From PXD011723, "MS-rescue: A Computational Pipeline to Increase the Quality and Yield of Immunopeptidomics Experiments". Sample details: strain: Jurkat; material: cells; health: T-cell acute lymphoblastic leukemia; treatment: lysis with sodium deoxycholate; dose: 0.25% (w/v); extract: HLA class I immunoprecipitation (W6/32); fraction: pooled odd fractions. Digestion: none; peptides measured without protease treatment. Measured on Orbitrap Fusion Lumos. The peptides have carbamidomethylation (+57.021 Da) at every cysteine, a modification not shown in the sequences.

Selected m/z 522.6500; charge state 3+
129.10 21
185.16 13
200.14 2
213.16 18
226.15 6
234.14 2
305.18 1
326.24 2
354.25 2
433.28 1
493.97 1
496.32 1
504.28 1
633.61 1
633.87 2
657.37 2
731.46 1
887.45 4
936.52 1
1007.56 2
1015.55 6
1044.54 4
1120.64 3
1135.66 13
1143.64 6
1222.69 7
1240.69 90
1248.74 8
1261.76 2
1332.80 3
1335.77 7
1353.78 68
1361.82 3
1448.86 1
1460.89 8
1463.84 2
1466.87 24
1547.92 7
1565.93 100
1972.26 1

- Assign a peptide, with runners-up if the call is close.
  VLLPKKTESHKAKS
Probability correct: 0.99

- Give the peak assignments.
  185.16: a2, 200.14: internal KA, 213.16: b2, 226.15: internal PK, 234.14: y2, 305.18: y3, 326.24: b3, 354.25: internal PKK, 433.28: y4, 657.37: y6, 887.45: y8, 1015.55: y9, 1143.64: y10, 1222.69: y11-H2O, 1240.69: y11, 1261.76: b11, 1332.80: b12, 1335.77: y12-H2O, 1353.78: y12, 1448.86: y13-H2O, 1460.89: b13, 1466.87: y13, 1565.93: p